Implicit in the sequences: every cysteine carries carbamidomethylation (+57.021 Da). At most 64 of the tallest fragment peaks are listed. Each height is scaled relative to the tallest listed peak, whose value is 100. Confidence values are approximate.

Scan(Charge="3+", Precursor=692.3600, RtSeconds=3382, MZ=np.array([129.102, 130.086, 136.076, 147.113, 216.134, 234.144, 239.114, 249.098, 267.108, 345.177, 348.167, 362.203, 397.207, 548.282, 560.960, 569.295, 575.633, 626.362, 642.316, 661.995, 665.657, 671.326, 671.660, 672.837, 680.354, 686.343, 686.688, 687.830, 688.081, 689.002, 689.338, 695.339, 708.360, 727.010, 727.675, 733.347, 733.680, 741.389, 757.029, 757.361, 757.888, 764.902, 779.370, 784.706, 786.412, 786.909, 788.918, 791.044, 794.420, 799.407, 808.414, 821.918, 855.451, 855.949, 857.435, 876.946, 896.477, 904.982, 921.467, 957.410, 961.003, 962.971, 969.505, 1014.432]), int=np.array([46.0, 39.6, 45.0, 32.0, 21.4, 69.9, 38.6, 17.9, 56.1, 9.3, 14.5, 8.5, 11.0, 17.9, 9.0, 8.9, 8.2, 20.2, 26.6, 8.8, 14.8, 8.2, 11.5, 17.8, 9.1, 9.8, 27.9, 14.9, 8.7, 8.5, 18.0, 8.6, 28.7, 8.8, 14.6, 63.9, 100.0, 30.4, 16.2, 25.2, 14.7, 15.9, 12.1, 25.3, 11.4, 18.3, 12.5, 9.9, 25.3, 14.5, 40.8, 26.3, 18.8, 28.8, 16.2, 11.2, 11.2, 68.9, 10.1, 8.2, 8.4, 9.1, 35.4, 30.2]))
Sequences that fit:
1) HEVSLQHLRDEALNAQSK, probability 99%
Mods: none
Theoretical neutral mass: 2074.0556 Da
Precursor mass error: +1.3 ppm
Protein: Nucleoprotein TPR (LOC113495827, A0A7E5VQQ7)
Species: Trichoplusia ni
Measured neutral mass: 2074.058 Da
Order taken from the database: S4-E11
Assignments: 129.102 y1-H2O; 130.086 y1-NH3; 147.113 y1; 216.134 y2-H2O; 234.144 y2; 239.114 a2; 249.098 b2-H2O; 267.108 b2; 345.177 y3-NH3; 348.167 b3-H2O; 362.203 y3; 548.282 b5-H2O; 672.837 b11²⁺; 686.688 parent-NH3³⁺; 708.360 b12²⁺; 764.902 b13²⁺; 821.918 b14²⁺; 855.451 y15²⁺; 855.949 y15²⁺ 13C; 857.435 b15²⁺; 896.477 y16-NH3²⁺; 904.982 y16²⁺; 921.467 b16²⁺; 961.003 y17-NH3²⁺; 969.505 y17²⁺

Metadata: Sample source (organism): Trichoplusia ni. The sample: strain: High Five cells; material: purified recombinant human UBR4/KCMF1/CALM1 complex with copurified insect proteins; extract: HisTrap affinity and size-exclusion purification. The digestion used trypsin. The peptide ions were fragmented by HCD; the mass spectrometer was Orbitrap Exploris 480.